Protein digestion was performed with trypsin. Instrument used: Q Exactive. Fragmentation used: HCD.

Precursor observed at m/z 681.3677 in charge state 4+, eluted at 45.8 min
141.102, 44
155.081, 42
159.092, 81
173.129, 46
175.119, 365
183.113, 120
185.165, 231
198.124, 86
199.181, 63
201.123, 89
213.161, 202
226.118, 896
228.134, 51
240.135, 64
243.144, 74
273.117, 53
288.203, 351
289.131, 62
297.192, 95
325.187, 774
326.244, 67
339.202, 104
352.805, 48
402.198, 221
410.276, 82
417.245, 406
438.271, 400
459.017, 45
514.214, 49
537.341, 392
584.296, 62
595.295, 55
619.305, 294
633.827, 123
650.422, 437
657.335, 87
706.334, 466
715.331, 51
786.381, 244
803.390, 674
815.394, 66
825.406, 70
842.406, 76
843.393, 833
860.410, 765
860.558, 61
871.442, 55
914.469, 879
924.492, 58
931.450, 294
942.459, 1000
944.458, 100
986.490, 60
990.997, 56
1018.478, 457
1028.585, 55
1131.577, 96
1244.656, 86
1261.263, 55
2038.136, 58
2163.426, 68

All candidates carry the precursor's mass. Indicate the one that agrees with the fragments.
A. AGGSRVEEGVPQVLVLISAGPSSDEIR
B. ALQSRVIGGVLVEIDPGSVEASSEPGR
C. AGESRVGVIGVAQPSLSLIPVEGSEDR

The answer is AGGSRVEEGVPQVLVLISAGPSSDEIR, option A.

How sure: near certain
Peak annotations: 155.08 = int GP, 173.13 = int IS-CO, 175.12 = y1, 183.11 = int IS-H2O, 185.17 = int VL-CO, 198.12 = int PQ-CO, 201.12 = int IS, 213.16 = int VL, 226.12 = int PQ, 228.13 = int QV, 273.12 = b4, 288.20 = y2, 325.19 = int VPQ, 326.24 = int LVL, 402.20 = y7++, 417.25 = y3, 438.27 = int PQVL, 537.34 = int PQVLV, 584.30 = b12++, 619.31 = y5, 633.83 = b13++, 650.42 = int PQVLVL, 657.34 = b7, 706.33 = y6, 786.38 = b8, 803.39 = y7, 842.41 = y8-H2O, 843.39 = b9, 860.41 = y8, 914.47 = a10, 931.45 = y9, 942.46 = b10, 1018.48 = y10, 1131.58 = y11, 1244.66 = y12